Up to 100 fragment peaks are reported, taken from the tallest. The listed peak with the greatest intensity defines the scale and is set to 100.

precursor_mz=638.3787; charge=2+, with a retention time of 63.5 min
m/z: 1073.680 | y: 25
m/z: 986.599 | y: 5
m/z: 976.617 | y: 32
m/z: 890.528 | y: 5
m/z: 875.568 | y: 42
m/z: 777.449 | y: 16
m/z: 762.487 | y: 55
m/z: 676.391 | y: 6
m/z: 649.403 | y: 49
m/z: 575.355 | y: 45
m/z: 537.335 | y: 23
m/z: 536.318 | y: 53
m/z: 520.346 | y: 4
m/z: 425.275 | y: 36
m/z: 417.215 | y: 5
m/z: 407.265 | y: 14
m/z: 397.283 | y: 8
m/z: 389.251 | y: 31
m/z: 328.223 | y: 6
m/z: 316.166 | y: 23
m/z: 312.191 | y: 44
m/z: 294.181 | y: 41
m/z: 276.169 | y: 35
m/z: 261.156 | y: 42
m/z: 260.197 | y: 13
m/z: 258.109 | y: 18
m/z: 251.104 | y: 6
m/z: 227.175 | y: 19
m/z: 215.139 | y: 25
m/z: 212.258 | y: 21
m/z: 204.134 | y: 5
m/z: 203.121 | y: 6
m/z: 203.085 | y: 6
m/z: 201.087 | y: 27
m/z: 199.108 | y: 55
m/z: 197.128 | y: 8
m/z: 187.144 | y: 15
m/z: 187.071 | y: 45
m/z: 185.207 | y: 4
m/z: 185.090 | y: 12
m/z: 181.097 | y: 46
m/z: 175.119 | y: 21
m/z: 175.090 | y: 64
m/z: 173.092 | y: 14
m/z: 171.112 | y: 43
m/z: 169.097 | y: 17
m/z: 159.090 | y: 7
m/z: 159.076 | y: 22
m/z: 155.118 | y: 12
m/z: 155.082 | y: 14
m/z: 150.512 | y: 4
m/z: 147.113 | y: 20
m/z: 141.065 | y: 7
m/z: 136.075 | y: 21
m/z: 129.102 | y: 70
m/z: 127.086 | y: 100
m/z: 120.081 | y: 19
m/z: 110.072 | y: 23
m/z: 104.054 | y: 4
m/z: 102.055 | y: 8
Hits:
1) AMPTLLIFKGGK (confidence 99%)
Molecular formula: C60H102N14O14S
Calculated mass: 1274.7421 Da
Precursor error: +0.6 ppm
Explained intensity: 45%
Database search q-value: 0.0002
Measured neutral mass: 1274.743 Da
Residues whose order the peaks leave open: A1-M2
Peak identities: 147.113 is y1 | 204.134 is y2 | 261.156 is y3 | 389.251 is y4 | 536.318 is y5 | 649.403 is y6 | 762.487 is y7 | 875.568 is y8 | 976.617 is y9 | 1073.680 is y10 | 537.335 is y10++ | 203.085 is b2 | 129.102 is y1-H2O | 175.090 is a2 | 294.181 is internal-PTL-H2O | 312.191 is internal-PTL | 328.223 is internal-TLL | 425.275 is internal-PTLL | 104.054 is imm. M | 120.081 is imm. F

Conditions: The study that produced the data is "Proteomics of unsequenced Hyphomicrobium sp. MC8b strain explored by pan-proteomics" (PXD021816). The biological material was derived from Hyphomicrobium sp. MC8b. Experimental condition: strain: MC8b; material: cells; medium: mineral minimal medium; time: exponential phase; genome: PRJEB40967. The digest was prepared with trypsin. Instrument used: Q Exactive HF.